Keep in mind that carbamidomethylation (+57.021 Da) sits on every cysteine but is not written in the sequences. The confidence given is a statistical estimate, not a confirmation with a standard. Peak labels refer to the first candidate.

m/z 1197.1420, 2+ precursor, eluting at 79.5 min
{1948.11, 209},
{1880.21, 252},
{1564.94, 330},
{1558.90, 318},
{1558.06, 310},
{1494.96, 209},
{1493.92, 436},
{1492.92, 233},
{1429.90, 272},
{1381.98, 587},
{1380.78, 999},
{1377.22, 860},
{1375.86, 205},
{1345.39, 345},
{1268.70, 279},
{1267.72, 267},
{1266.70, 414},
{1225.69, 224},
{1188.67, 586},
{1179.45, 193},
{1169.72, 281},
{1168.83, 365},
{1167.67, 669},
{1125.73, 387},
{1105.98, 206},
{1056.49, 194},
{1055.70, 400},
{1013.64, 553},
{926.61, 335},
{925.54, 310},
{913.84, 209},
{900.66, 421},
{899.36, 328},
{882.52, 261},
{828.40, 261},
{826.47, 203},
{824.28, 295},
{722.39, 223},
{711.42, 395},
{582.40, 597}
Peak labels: 1375.86 b14+; 1429.90 y16+; 1558.06 y18+; 1558.90 y18+ M+1
Likeliest peptide: MYDTIIVGAGLAGLQAATTLSAAGK - 60%

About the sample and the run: Material from Cutibacterium granulosum DSM 20700 was analysed. Enzyme: trypsin. How were the spectra acquired? On Orbitrap Fusion Lumos, using CID. MS2 resolution: low (0.5 m/z tolerance).